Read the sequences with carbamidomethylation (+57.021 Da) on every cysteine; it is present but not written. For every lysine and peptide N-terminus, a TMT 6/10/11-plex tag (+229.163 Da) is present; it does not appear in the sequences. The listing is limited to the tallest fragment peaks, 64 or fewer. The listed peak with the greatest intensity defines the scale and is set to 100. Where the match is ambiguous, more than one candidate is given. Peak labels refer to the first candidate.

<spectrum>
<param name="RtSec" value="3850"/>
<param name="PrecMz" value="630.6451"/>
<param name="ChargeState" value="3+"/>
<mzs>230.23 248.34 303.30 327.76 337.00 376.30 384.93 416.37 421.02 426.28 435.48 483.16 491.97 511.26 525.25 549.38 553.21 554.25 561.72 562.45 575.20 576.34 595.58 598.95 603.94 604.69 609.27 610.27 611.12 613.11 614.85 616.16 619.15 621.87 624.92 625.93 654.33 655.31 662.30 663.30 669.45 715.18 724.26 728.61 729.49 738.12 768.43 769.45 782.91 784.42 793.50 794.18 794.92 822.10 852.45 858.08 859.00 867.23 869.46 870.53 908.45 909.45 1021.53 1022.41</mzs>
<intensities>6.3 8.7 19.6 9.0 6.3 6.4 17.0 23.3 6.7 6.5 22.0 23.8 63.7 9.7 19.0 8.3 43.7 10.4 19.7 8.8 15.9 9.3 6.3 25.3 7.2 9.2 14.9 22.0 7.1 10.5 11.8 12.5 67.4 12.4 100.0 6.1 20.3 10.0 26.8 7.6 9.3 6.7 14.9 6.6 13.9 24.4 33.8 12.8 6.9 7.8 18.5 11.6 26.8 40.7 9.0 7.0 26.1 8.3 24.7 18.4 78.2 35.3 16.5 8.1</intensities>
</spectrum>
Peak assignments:
y2	303.30
y3	416.37
y4	553.21
y5	654.33
y5 2+	327.76
y6	768.43
y6 2+	384.93
y7	869.46
y7 2+	435.48
y8 2+	491.97
y9 2+	549.38
y10 2+	614.85
b3	575.20
b4	662.30
b5	793.50
b6	908.45
b7	1021.53
b7 2+	511.26
b8 2+	561.72
b9 2+	619.15
b10 2+	669.45
b11 2+	738.12
y7-H2O 2+	426.28
precursor-H2O 3+	624.92
y4 13C	554.25
y5 13C	655.31
b4 13C	663.30
y6 13C	769.45
b6 13C	909.45
b7 13C	1022.41
Ranked matches:
1) SEESMDLTNTHIQR [99%]
Modified residues: only the fixed ones; Chemical formula: C74[13C]4H129N22[15N]O29S; Error: -0.9 ppm; Bond coverage: 10 of 13; Protein match: Cilia- and flagella-associated protein 43 (PAPYR_3957, A0ABQ8UL20); Residues: 612-625; Taxon: Paratrimastix pyriformis

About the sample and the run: The sample is from Paratrimastix pyriformis. The sample: material: cells; tmt channels: differential centrifugation subcellular fractions (LOPIT). The protease used was trypsin. MS instrument: Orbitrap Fusion | fragmentation: CID. Fragment tolerance: 0.5 m/z.